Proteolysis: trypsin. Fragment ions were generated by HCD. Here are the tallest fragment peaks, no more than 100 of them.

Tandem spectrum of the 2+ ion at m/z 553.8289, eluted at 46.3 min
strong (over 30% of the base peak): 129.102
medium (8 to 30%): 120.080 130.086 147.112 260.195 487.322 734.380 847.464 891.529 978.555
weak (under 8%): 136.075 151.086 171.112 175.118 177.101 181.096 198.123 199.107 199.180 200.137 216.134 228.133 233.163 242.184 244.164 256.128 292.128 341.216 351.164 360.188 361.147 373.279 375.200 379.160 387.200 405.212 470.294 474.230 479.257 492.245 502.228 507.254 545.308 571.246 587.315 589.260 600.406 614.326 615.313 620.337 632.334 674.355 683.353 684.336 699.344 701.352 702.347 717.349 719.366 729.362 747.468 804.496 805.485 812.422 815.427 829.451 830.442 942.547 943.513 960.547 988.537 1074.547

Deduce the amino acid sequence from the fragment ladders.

Precursor m/z 553.8289, charge 2+, neutral mass 1105.643 Da.

y series, reading in from the C-terminus, initial value water plus a proton (19.018):
y1 147.112: +128.094 = K
y2 260.195: +113.083 = L/I
y3 373.279: +113.084 = L/I
y4 487.322: +114.043 = N
y5 600.406: +113.084 = L/I
y6 747.468: +147.062 = F
y7 804.496: +57.028 = G
y8 891.529: +87.033 = S
y9 978.555: +87.026 = S
Intact peptide (MH+) less the final y ion: 128.10 = K

b ladder, starting at 1.007 for a proton, read from the N-terminus:
b2 216.134: +215.127 = possibly K + S
b4 360.188: +144.054 = possibly G + S
b5 507.254: +147.066 = F
b6 620.337: +113.083 = L/I
b7 734.380: +114.043 = N
b8 847.464: +113.084 = L/I
b9 960.547: +113.083 = L/I
From the final b ion to the full peptide (MH+, water subtracted): 128.09 = K

So the match is KSSGFLNLIK, and its mass works out to 1105.650 Da. The masses do not tell L from I, so that choice is not read from the ladders.

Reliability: 99%
Peaks accounted for:
- 147.112: y1
- 260.195: y2
- 373.279: y3
- 487.322: y4
- 600.406: y5
- 747.468: y6
- 804.496: y7
- 891.529: y8
- 978.555: y9
- 216.134: b2
- 360.188: b4
- 507.254: b5
- 620.337: b6
- 734.380: b7
- 847.464: b8
- 960.547: b9
- 129.102: y1-H2O
- 130.086: y1-NH3
- 242.184: y2-H2O
- 470.294: y4-NH3
- 198.123: b2-H2O
- 199.107: b2-NH3
- 717.349: b7-NH3
- 829.451: b8-H2O
- 830.442: b8-NH3
- 943.513: b9-NH3
- 479.257: a5
- 200.137: int(LN-CO)
- 228.133: int(LN)
- 292.128: int(SGF)
- 341.216: int(LNL)
- 375.200: int(FLN)
- 379.160: int(SSGF)
- 405.212: int(SGFL)
- 120.080: imm F